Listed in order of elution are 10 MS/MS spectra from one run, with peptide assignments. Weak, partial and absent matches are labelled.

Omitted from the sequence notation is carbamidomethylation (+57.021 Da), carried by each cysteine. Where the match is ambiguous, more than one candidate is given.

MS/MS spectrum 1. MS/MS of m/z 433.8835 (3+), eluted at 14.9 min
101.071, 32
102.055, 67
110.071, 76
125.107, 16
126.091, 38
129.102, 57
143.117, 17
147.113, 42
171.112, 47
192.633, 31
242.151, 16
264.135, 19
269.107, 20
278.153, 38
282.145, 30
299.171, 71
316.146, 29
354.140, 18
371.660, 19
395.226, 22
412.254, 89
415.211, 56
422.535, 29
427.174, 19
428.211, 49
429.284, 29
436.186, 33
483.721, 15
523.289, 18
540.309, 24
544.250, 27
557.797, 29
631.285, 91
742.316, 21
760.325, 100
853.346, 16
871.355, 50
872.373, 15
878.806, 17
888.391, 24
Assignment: [Acetyl]-KQIQESEHMK
How sure: near certain
Bond coverage: 9 of 9
Annotation:
101.071, 32 <immonium Q>
102.055, 67 <immonium E>
110.071, 76 <immonium H>
125.107, 16 <?>
126.091, 38 <?>
129.102, 57 <y1-H2O>
143.117, 17 <a1>
147.113, 42 <y1>
171.112, 47 <b1>
192.633, 31 <?>
242.151, 16 <int QI>
264.135, 19 <?>
269.107, 20 <int HM>
278.153, 38 <y2>
282.145, 30 <b2-NH3>
299.171, 71 <b2>
316.146, 29 <y5²⁺>
354.140, 18 <int SEH>
371.660, 19 <y6-H2O²⁺>
395.226, 22 <b3-NH3>
412.254, 89 <b3>
415.211, 56 <y3>
422.535, 29 <?>
427.174, 19 <?>
428.211, 49 <prec-NH3³⁺>
429.284, 29 <?>
436.186, 33 <y7-NH3²⁺>
483.721, 15 <?>
523.289, 18 <b4-NH3>
540.309, 24 <b4>
544.250, 27 <y4>
557.797, 29 <?>
631.285, 91 <y5>
742.316, 21 <y6-H2O>
760.325, 100 <y6>
853.346, 16 <?>
871.355, 50 <y7-NH3>
872.373, 15 <?>
878.806, 17 <?>
888.391, 24 <y7>

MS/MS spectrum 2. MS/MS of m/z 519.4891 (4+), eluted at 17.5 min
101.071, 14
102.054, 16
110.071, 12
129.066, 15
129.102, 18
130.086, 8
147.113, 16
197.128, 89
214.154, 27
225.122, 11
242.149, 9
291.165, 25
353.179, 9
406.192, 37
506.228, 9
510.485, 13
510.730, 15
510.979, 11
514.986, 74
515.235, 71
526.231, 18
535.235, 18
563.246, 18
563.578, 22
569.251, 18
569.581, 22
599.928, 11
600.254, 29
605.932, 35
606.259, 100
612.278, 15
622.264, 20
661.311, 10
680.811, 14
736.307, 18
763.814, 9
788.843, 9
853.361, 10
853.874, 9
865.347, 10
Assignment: QIQESEHMKVENSEN[Deamidated]GSK
How sure: near certain
Bond coverage: 12 of 17
Annotation:
101.071, 14 <a1>
102.054, 16 <immonium E>
110.071, 12 <immonium H>
129.066, 15 <?>
129.102, 18 <y1-H2O>
130.086, 8 <y1-NH3>
147.113, 16 <y1>
197.128, 89 <?>
214.154, 27 <a2>
225.122, 11 <b2-NH3>
242.149, 9 <b2>
291.165, 25 <y3>
353.179, 9 <b3-NH3>
406.192, 37 <y4>
506.228, 9 <?>
510.485, 13 <?>
510.730, 15 <?>
510.979, 11 <?>
514.986, 74 <prec-H2O⁴⁺>
515.235, 71 <prec-NH3⁴⁺>
526.231, 18 <y14³⁺>
535.235, 18 <y5>
563.246, 18 <?>
563.578, 22 <?>
569.251, 18 <y15³⁺>
569.581, 22 <y15³⁺ isotope>
599.928, 11 <?>
600.254, 29 <?>
605.932, 35 <?>
606.259, 100 <?>
612.278, 15 <y11²⁺>
622.264, 20 <y6>
661.311, 10 <b11-H2O²⁺>
680.811, 14 <y12²⁺>
736.307, 18 <y7>
763.814, 9 <?>
788.843, 9 <y14²⁺>
853.361, 10 <y15²⁺>
853.874, 9 <?>
865.347, 10 <y8>

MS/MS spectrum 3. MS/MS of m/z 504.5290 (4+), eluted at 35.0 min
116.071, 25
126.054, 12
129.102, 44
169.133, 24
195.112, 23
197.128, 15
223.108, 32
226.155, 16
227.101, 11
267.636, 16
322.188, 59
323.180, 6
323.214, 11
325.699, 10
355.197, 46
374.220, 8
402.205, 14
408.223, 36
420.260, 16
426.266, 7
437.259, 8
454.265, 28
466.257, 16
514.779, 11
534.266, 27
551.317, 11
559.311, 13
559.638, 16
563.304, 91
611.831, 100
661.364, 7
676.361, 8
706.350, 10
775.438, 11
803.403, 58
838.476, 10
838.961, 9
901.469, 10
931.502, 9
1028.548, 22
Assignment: [Acetyl]-TPVPEKVPPPKPATPDFR
How sure: near certain
Bond coverage: 10 of 17
Annotation:
116.071, 25 <a1>
126.054, 12 <?>
129.102, 44 <?>
169.133, 24 <int PV-CO>
195.112, 23 <int PP>
197.128, 15 <int PV>
223.108, 32 <b2-H2O>
226.155, 16 <int PK>
227.101, 11 <int PE>
267.636, 16 <y4²⁺>
322.188, 59 <y2>
323.180, 6 <?>
323.214, 11 <?>
325.699, 10 <?>
355.197, 46 <int PEK>
374.220, 8 <?>
402.205, 14 <y7²⁺>
408.223, 36 <y11³⁺>
420.260, 16 <int PPPK>
426.266, 7 <?>
437.259, 8 <b12³⁺>
454.265, 28 <int VPEK>
466.257, 16 <y8²⁺>
514.779, 11 <y9²⁺>
534.266, 27 <y4>
551.317, 11 <int PVPEK>
559.311, 13 <y15³⁺>
559.638, 16 <?>
563.304, 91 <y10²⁺>
611.831, 100 <y11²⁺>
661.364, 7 <y12²⁺>
676.361, 8 <b6-H2O>
706.350, 10 <y6>
775.438, 11 <b7-H2O>
803.403, 58 <y7>
838.476, 10 <?>
838.961, 9 <?>
901.469, 10 <?>
931.502, 9 <y8>
1028.548, 22 <y9>

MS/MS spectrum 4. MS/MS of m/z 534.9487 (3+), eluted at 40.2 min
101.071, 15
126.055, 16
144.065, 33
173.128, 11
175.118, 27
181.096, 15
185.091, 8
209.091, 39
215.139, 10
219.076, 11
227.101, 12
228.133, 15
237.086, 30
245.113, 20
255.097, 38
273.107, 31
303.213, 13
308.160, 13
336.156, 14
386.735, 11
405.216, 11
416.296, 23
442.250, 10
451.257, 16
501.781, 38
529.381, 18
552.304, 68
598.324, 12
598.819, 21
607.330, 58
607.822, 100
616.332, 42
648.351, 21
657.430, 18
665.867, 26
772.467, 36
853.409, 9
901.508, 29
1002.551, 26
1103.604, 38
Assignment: [Acetyl]-ETVQTTEDQILKR
How sure: near certain
Bond coverage: 10 of 12
Annotation:
101.071, 15 <immonium Q>
126.055, 16 <?>
144.065, 33 <a1>
173.128, 11 <?>
175.118, 27 <y1>
181.096, 15 <?>
185.091, 8 <?>
209.091, 39 <?>
215.139, 10 <?>
219.076, 11 <?>
227.101, 12 <?>
228.133, 15 <int VQ>
237.086, 30 <?>
245.113, 20 <a2>
255.097, 38 <b2-H2O>
273.107, 31 <b2>
303.213, 13 <y2>
308.160, 13 <?>
336.156, 14 <?>
386.735, 11 <y6²⁺>
405.216, 11 <?>
416.296, 23 <y3>
442.250, 10 <y7-H2O²⁺>
451.257, 16 <y7²⁺>
501.781, 38 <y8²⁺>
529.381, 18 <y4>
552.304, 68 <y9²⁺>
598.324, 12 <?>
598.819, 21 <?>
607.330, 58 <y10-H2O²⁺>
607.822, 100 <y10-NH3²⁺>
616.332, 42 <y10²⁺>
648.351, 21 <?>
657.430, 18 <?>
665.867, 26 <y11²⁺>
772.467, 36 <y6>
853.409, 9 <?>
901.508, 29 <y7>
1002.551, 26 <y8>
1103.604, 38 <y9>

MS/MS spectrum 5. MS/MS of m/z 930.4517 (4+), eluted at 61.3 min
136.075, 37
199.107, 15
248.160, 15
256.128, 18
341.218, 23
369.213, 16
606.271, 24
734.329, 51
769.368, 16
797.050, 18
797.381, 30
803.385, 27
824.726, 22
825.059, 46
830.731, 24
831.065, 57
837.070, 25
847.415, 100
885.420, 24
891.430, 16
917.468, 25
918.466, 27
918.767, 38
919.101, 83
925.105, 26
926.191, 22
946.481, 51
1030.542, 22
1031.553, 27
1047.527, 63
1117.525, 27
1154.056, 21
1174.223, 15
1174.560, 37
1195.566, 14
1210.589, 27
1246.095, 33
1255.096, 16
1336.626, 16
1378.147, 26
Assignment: TPGIWLLHCHVTDHIHAGMETTYTVLQNEDTK as its M+1 isotope
How sure: very likely
Bond coverage: 11 of 31
Annotation:
136.075, 37 <immonium Y>
199.107, 15 <b2>
248.160, 15 <y2>
256.128, 18 <b3>
341.218, 23 <a4>
369.213, 16 <b4>
606.271, 24 <y5>
734.329, 51 <y6>
769.368, 16 <b20³⁺>
797.050, 18 <?>
797.381, 30 <?>
803.385, 27 <?>
824.726, 22 <?>
825.059, 46 <?>
830.731, 24 <?>
831.065, 57 <?>
837.070, 25 <?>
847.415, 100 <y7>
885.420, 24 <?>
891.430, 16 <?>
917.468, 25 <?>
918.466, 27 <?>
918.767, 38 <?>
919.101, 83 <?>
925.105, 26 <?>
926.191, 22 <?>
946.481, 51 <y8>
1030.542, 22 <?>
1031.553, 27 <?>
1047.527, 63 <y9>
1117.525, 27 <?>
1154.056, 21 <?>
1174.223, 15 <?>
1174.560, 37 <?>
1195.566, 14 <?>
1210.589, 27 <y10>
1246.095, 33 <?>
1255.096, 16 <?>
1336.626, 16 <?>
1378.147, 26 <?>

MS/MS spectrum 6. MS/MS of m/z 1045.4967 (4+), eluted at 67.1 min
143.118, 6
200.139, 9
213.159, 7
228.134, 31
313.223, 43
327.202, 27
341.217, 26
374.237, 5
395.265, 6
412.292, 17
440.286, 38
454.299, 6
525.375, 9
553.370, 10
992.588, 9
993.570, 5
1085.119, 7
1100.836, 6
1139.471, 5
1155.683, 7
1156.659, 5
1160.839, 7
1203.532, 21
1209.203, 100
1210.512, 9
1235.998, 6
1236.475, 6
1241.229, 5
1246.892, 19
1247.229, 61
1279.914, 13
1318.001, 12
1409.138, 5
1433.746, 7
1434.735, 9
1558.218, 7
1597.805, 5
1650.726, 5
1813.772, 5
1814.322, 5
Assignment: LGGIVLPNDGQCHLENNMYTMSHYYDYPSIAHLVQK as its M+1 isotope
How sure: toss-up
Annotation:
143.118, 6 <a2>
200.139, 9 <a3>
213.159, 7 <int IV>
228.134, 31 <b3>
313.223, 43 <a4>
327.202, 27 <int GGIV>
341.217, 26 <b4>
374.237, 5 <y3>
395.265, 6 <?>
412.292, 17 <a5>
440.286, 38 <b5>
454.299, 6 <?>
525.375, 9 <a6>
553.370, 10 <b6>
992.588, 9 <y9>
993.570, 5 <?>
1085.119, 7 <?>
1100.836, 6 <?>
1139.471, 5 <?>
1155.683, 7 <?>
1156.659, 5 <?>
1160.839, 7 <?>
1203.532, 21 <?>
1209.203, 100 <y30³⁺>
1210.512, 9 <?>
1235.998, 6 <?>
1236.475, 6 <?>
1241.229, 5 <?>
1246.892, 19 <y31³⁺>
1247.229, 61 <y31³⁺ isotope>
1279.914, 13 <y32³⁺>
1318.001, 12 <?>
1409.138, 5 <y23²⁺>
1433.746, 7 <y12>
1434.735, 9 <?>
1558.218, 7 <?>
1597.805, 5 <?>
1650.726, 5 <?>
1813.772, 5 <?>
1814.322, 5 <?>

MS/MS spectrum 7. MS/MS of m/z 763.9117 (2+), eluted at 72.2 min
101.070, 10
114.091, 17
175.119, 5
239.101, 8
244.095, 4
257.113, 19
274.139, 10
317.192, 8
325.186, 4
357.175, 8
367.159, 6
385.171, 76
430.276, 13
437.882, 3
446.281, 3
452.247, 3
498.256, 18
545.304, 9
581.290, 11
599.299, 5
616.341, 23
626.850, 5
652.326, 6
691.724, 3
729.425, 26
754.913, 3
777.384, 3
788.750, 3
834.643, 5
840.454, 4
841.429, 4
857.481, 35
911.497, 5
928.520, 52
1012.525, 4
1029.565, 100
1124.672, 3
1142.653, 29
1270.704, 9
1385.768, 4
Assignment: [Acetyl]-VDQLTAQLADLAAR
How sure: near certain
Bond coverage: 11 of 13
Annotation:
101.070, 10 <immonium Q>
114.091, 17 <a1>
175.119, 5 <y1>
239.101, 8 <b2-H2O>
244.095, 4 <?>
257.113, 19 <b2>
274.139, 10 <?>
317.192, 8 <y3>
325.186, 4 <?>
357.175, 8 <a3>
367.159, 6 <b3-H2O>
385.171, 76 <b3>
430.276, 13 <y4>
437.882, 3 <?>
446.281, 3 <?>
452.247, 3 <?>
498.256, 18 <b4>
545.304, 9 <y5>
581.290, 11 <b5-H2O>
599.299, 5 <b5>
616.341, 23 <y6>
626.850, 5 <y12-H2O²⁺>
652.326, 6 <b6-H2O>
691.724, 3 <?>
729.425, 26 <y7>
754.913, 3 <prec-H2O²⁺>
777.384, 3 <?>
788.750, 3 <?>
834.643, 5 <?>
840.454, 4 <y8-NH3>
841.429, 4 <?>
857.481, 35 <y8>
911.497, 5 <?>
928.520, 52 <y9>
1012.525, 4 <?>
1029.565, 100 <y10>
1124.672, 3 <?>
1142.653, 29 <y11>
1270.704, 9 <y12>
1385.768, 4 <?>

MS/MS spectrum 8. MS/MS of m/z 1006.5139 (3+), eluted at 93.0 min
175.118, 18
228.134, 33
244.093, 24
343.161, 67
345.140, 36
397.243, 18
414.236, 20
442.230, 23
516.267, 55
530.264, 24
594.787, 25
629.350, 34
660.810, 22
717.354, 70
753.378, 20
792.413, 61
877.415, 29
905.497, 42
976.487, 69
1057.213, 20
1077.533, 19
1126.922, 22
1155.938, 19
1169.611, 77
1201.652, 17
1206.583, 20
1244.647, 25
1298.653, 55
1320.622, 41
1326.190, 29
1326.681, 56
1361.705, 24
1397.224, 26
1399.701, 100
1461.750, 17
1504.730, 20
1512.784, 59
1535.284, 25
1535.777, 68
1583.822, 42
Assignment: FPQNYNLVTENLALTEYTLYLGFHR as its M+1 isotope
How sure: very likely
Bond coverage: 15 of 24
Annotation:
175.118, 18 <y1>
228.134, 33 <int NL>
244.093, 24 <int EN>
343.161, 67 <?>
345.140, 36 <int TEN>
397.243, 18 <?>
414.236, 20 <?>
442.230, 23 <?>
516.267, 55 <y4>
530.264, 24 <?>
594.787, 25 <?>
629.350, 34 <y5>
660.810, 22 <?>
717.354, 70 <?>
753.378, 20 <?>
792.413, 61 <y6>
877.415, 29 <b7>
905.497, 42 <y7>
976.487, 69 <b8>
1057.213, 20 <?>
1077.533, 19 <b9>
1126.922, 22 <?>
1155.938, 19 <?>
1169.611, 77 <y9>
1201.652, 17 <?>
1206.583, 20 <b10>
1244.647, 25 <?>
1298.653, 55 <y10>
1320.622, 41 <b11>
1326.190, 29 <?>
1326.681, 56 <?>
1361.705, 24 <?>
1397.224, 26 <?>
1399.701, 100 <y11>
1461.750, 17 <?>
1504.730, 20 <b13>
1512.784, 59 <y12>
1535.284, 25 <?>
1535.777, 68 <?>
1583.822, 42 <y13>

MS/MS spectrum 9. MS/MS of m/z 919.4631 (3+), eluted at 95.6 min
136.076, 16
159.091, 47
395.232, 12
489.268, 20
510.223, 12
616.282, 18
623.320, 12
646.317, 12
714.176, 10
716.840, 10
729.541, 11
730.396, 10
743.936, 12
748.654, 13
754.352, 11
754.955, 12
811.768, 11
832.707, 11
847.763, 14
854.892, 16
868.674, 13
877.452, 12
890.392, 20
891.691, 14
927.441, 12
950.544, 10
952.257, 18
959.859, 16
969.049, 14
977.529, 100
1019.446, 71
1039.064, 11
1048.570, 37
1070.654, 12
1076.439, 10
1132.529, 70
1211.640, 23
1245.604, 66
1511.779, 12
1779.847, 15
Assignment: [Acetyl]-HYYIAAEEIIWNYAPSGIDIFTK
How sure: very likely
Bond coverage: 8 of 22
Annotation:
136.076, 16 <immonium Y>
159.091, 47 <immonium W>
395.232, 12 <y3>
489.268, 20 <y9²⁺>
510.223, 12 <b8²⁺>
616.282, 18 <?>
623.320, 12 <b10²⁺>
646.317, 12 <?>
714.176, 10 <?>
716.840, 10 <?>
729.541, 11 <?>
730.396, 10 <?>
743.936, 12 <?>
748.654, 13 <?>
754.352, 11 <?>
754.955, 12 <?>
811.768, 11 <?>
832.707, 11 <?>
847.763, 14 <?>
854.892, 16 <b13²⁺>
868.674, 13 <?>
877.452, 12 <?>
890.392, 20 <b7>
891.691, 14 <?>
927.441, 12 <?>
950.544, 10 <?>
952.257, 18 <?>
959.859, 16 <?>
969.049, 14 <?>
977.529, 100 <y9>
1019.446, 71 <b8>
1039.064, 11 <?>
1048.570, 37 <y10>
1070.654, 12 <?>
1076.439, 10 <?>
1132.529, 70 <b9>
1211.640, 23 <y11>
1245.604, 66 <b10>
1511.779, 12 <y13>
1779.847, 15 <b14>

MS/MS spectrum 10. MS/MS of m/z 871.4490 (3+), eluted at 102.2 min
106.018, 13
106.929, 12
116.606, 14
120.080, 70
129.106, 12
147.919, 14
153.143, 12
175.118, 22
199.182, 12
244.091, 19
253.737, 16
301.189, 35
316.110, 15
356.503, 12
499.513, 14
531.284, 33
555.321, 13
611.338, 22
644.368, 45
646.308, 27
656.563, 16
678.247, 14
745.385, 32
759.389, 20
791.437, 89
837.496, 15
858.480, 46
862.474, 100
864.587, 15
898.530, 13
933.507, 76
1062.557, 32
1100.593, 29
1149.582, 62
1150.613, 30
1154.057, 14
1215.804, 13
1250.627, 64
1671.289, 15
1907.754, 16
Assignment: VGVQDFVLLENFTSEAAFIENLR as its M+1 isotope
How sure: likely
Next best: VGVQDFVLLEN[Deamidated]FTSEAAFIENLR (long shot)
Either deamidation, or the instrument picked a heavier isotope.
Annotation for the leading candidate:
106.018, 13 <?>
106.929, 12 <?>
116.606, 14 <?>
120.080, 70 <immonium F>
129.106, 12 <?>
147.919, 14 <?>
153.143, 12 <?>
175.118, 22 <y1>
199.182, 12 <?>
244.091, 19 <int QD>
253.737, 16 <?>
301.189, 35 <?>
316.110, 15 <?>
356.503, 12 <?>
499.513, 14 <?>
531.284, 33 <y4>
555.321, 13 <?>
611.338, 22 <?>
644.368, 45 <y5>
646.308, 27 <b6>
656.563, 16 <?>
678.247, 14 <?>
745.385, 32 <b7>
759.389, 20 <?>
791.437, 89 <y6>
837.496, 15 <?>
858.480, 46 <?>
862.474, 100 <y7>
864.587, 15 <?>
898.530, 13 <?>
933.507, 76 <y8>
1062.557, 32 <y9>
1100.593, 29 <b10>
1149.582, 62 <y10>
1150.613, 30 <?>
1154.057, 14 <?>
1215.804, 13 <?>
1250.627, 64 <y11>
1671.289, 15 <?>
1907.754, 16 <?>

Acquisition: Source organism: Homo sapiens. The protein sample was treated with trypsin for digestion. Fragment ions were generated by HCD.